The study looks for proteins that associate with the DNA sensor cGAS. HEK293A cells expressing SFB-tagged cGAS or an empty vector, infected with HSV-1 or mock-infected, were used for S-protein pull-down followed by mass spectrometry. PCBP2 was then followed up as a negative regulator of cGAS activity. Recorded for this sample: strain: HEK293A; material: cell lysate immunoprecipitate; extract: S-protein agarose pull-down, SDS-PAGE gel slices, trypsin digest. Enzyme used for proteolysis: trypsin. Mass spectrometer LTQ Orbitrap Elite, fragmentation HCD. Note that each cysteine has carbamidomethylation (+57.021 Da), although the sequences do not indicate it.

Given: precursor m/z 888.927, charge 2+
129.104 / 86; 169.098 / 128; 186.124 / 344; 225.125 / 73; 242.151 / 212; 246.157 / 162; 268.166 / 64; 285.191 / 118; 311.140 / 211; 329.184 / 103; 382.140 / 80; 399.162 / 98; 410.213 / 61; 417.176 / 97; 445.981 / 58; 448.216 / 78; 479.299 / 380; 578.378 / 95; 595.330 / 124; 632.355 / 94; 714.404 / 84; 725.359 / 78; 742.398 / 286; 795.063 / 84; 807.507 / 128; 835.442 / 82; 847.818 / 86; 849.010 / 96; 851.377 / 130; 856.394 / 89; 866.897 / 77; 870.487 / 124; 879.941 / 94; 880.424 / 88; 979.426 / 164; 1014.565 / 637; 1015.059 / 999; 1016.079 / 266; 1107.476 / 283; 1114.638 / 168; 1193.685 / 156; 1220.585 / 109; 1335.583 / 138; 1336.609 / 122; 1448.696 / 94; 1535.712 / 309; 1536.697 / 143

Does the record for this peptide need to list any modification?
None to report.

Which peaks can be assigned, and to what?
1535.712	y13+
1107.476	y9+
242.151	b2+
979.426	y8+
246.157	y2+
1335.583	y11+
329.184	b3+
1448.696	y12+
880.424	precursor-NH3++
448.216	y4+
225.125	b2-NH3+

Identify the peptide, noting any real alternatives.
1) IQSLDIQCEELSDAR (99%)